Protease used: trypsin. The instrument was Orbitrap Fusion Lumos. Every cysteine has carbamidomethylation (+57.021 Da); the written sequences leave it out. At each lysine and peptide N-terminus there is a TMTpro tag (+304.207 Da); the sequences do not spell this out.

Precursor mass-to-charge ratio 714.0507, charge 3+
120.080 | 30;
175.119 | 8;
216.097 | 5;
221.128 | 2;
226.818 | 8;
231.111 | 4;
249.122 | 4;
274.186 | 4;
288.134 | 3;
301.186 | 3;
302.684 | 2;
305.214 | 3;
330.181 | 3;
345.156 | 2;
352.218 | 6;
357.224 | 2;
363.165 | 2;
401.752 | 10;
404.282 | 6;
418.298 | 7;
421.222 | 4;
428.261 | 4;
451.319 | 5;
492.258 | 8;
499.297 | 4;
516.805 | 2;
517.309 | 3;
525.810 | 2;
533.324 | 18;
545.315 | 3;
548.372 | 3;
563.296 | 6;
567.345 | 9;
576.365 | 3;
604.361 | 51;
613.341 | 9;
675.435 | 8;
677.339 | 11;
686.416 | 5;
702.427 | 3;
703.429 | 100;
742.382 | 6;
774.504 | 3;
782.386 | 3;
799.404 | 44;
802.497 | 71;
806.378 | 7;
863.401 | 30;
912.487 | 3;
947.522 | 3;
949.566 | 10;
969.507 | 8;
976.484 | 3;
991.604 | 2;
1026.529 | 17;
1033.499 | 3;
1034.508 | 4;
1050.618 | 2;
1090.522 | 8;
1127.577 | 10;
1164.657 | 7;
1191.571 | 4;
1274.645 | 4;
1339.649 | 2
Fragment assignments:
- 120.080: imm. F
- 175.119: y1
- 216.097: int. TGG
- 221.128: int. FT-CO
- 231.111: int. FT-H2O
- 249.122: int. FT
- 274.186: y2
- 305.214: whole tag
- 357.224: y3-CH4SO
- 363.165: int. FTGG
- 418.298: b1
- 421.222: y3
- 428.261: y4-CH4SO
- 492.258: y4
- 499.297: y5-CH4SO
- 533.324: b2
- 563.296: y5
- 576.365: a3
- 604.361: b3
- 613.341: y6-CH4SO
- 675.435: a4
- 677.339: y6
- 703.429: b4
- 742.382: y7-CH4SO
- 774.504: a5
- 799.404: y8-CH4SO
- 802.497: b5
- 806.378: y7
- 863.401: y8
- 912.487: y9-CH4SO
- 949.566: b6
- 969.507: y10-CH4SO
- 976.484: y9
- 1026.529: y11-CH4SO
- 1033.499: y10
- 1034.508: y10 isotope
- 1050.618: b7
- 1090.522: y11
- 1127.577: y12-CH4SO
- 1164.657: b9
- 1191.571: y12
- 1274.645: y13-CH4SO
Assignment: LDAVVFTGGIGENAAM[+15.9949]VR
Probability correct: 0.99
Modifications: oxidation on M16
Elemental formula: C87[13C]7H155N23[15N]2O29S
Explained intensity: 86%
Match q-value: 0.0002
Residues whose order the peaks leave open: none